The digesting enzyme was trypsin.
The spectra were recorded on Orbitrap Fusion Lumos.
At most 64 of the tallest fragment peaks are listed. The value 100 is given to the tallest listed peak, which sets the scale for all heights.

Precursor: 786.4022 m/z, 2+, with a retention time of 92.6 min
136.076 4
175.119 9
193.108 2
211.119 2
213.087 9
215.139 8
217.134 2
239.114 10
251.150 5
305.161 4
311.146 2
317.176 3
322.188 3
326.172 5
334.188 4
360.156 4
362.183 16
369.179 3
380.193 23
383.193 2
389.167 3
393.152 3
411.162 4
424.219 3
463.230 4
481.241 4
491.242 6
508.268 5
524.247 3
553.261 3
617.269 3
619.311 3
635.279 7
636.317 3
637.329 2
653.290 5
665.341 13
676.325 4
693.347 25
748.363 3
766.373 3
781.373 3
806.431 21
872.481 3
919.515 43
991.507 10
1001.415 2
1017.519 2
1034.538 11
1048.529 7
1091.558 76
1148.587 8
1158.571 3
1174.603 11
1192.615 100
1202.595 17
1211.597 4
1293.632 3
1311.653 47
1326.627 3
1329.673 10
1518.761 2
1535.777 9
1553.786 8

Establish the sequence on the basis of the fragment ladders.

Precursor: m/z 786.4022; charge: 2+; neutral mass: 1570.790 Da.

y ladder, read from the C-terminal end, beginning with water plus a proton (19.018):
y1 175.119: +156.101 = R
y2 322.188: +147.069 = F
y3 508.268: +186.080 = W
y5 693.347: +185.079 = a gap that could be A + N, or G + Q
y6 806.431: +113.084 = L/I
y7 919.515: +113.084 = L/I
y8 1034.538: +115.023 = D
y9 1091.558: +57.020 = G
y10 1192.615: +101.057 = T
y11 1329.673: +137.058 = H
Last y ion to whole peptide (MH+): 242.12 = a gap that could be E + L/I, or K + N

The b ladder begins at 1.007 (a proton) and is read from the N-terminus:
b? 380.193: +379.186 = residues left unassigned
b? 481.241: +101.048 = T
b? 653.290: +172.049 = a gap that could be D + G
b? 766.373: +113.083 = L/I

That gives (242.12 Da)HTGDLL(185.079 Da)WFR; these steps do not settle the rest. Read L as L or I.

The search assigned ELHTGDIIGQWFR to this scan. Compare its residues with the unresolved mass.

- EL: calculated 242.127, observed 242.12
- GQ: calculated 185.080, observed 185.079
The peptide's calculated mass is 1570.789 Da.

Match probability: 99%
Peak annotations: y1 = 175.119; y2 = 322.188; y3 = 508.268; y5 = 693.347; y6 = 806.431; y7 = 919.515; y8 = 1034.538; y9 = 1091.558; y10 = 1192.615; y11 = 1329.673; y11(2+) = 665.341; b3 = 380.193; b4 = 481.241; b6 = 653.290; b7 = 766.373; y2-17 = 305.161; y3-17 = 491.242; y5-17 = 676.325; y8-17 = 1017.519; y10-18 = 1174.603; y11-18 = 1311.653; b3-18 = 362.183; b4-18 = 463.230; b6-18 = 635.279; b7-18 = 748.363; a2 = 215.139; internal-HT-28 = 211.119; internal-HT = 239.114; internal-LH = 251.150; internal-HTGD = 411.162
Likely co-fragmented peptide: FPDYGPLDIENYK (2+, m/z 785.88): b3 = 360.156; y3 = 424.219; y4 = 553.261; y6 = 781.373; y8 = 991.507; y9 = 1048.529; y10 = 1211.597; y11 = 1326.627